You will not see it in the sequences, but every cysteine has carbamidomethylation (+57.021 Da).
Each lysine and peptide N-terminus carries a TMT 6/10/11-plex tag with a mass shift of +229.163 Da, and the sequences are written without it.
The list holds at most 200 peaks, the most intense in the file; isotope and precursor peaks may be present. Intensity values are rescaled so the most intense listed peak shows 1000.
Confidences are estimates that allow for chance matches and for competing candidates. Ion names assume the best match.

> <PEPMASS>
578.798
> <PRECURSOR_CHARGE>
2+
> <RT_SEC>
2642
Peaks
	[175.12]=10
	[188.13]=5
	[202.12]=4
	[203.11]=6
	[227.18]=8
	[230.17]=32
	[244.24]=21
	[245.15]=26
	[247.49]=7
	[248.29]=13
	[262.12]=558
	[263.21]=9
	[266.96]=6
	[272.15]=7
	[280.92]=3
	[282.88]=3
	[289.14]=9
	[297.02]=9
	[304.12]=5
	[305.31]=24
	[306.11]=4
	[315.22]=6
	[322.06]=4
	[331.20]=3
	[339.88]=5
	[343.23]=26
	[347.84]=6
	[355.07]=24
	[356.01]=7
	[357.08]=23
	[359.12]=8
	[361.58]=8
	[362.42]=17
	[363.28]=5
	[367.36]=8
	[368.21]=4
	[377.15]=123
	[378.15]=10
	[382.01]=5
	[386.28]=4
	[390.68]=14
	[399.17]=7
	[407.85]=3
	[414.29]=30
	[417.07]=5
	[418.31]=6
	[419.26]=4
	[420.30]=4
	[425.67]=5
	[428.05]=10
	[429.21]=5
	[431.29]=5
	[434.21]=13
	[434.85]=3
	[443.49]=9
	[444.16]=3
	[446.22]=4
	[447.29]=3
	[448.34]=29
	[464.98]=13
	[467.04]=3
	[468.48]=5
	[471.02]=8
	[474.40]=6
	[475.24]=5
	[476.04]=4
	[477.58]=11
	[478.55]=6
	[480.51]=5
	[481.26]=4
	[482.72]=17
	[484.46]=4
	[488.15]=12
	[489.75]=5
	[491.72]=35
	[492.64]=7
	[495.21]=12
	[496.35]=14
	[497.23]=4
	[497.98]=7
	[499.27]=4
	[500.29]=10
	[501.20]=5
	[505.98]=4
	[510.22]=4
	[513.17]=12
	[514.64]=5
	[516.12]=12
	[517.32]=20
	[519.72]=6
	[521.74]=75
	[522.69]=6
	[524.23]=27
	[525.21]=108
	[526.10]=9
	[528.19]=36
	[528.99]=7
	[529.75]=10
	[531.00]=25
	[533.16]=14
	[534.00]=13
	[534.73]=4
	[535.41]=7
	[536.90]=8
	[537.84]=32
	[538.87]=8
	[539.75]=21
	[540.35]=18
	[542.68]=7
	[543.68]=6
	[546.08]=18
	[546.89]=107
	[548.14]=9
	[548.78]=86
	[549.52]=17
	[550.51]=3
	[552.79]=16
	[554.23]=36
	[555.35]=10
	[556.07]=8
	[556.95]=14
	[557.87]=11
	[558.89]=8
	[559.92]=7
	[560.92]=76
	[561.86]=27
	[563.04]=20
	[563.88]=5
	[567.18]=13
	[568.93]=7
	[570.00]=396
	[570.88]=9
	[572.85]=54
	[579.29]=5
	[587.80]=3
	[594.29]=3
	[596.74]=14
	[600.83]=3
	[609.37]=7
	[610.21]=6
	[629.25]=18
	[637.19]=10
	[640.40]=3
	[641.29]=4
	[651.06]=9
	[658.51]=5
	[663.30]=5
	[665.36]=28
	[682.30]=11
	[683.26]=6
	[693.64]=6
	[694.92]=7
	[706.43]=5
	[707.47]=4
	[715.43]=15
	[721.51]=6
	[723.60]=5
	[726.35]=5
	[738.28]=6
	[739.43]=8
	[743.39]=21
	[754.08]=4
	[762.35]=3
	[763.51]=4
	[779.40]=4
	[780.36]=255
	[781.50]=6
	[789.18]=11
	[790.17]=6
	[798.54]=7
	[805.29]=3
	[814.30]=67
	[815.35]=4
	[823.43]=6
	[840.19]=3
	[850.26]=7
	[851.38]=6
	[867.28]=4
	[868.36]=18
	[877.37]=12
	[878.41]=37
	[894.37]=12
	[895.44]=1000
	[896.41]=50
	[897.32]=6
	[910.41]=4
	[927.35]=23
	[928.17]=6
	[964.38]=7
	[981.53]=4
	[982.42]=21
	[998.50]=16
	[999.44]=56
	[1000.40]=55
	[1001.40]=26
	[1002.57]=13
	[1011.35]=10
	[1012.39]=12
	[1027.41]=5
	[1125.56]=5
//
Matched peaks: y2 +SR = 262.12 | y3 +D = 377.15 | y6 +NHD = 743.39 | y7 +A = 814.30 | b1 +L = 343.23 | b2 +A = 414.29 | b3 +N = 528.19 | b4 +H = 665.36 | b5 +D = 780.36 | b6 +D = 895.44 | b7 +S = 982.42 | y2-NH3 = 245.15 | b6-NH3 = 878.41 | p-H2O++ = 570.00 | y3 13C = 378.15 | b3 13C = 528.99 | b5 13C = 781.50 | y7 13C = 815.35 | b6 13C = 896.41
Rank 1: LANHDDSR
Assignment confidence: confident
PTMs: only the fixed ones
Formula: C44[13C]4H78N15[15N]O17
Theoretical neutral mass: 1155.5835 Da
Share of listed intensity explained: 55%
Bonds covered: 7 of 7
Source protein: DNA polymerase delta interacting protein 2 (Poldip2, A0A8I6A984)
Residues: 187-194
Protein's organism: Rattus norvegicus
Neutral mass: 1155.581 Da
Termini: one end was not made by the enzyme

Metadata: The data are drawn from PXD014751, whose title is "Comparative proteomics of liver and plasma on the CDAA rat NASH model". The sample material stems from Rattus norvegicus. Sample conditions: strain: Han Wistar (RjHan:WI); time: 12 weeks on diet; diet: CDAA and CSAA animals mixed in one TMT plex. Cleaved with trypsin. Instrument and fragmentation method: Orbitrap Fusion Lumos, CID. Low-resolution MS/MS; allow 0.5 m/z on fragment masses.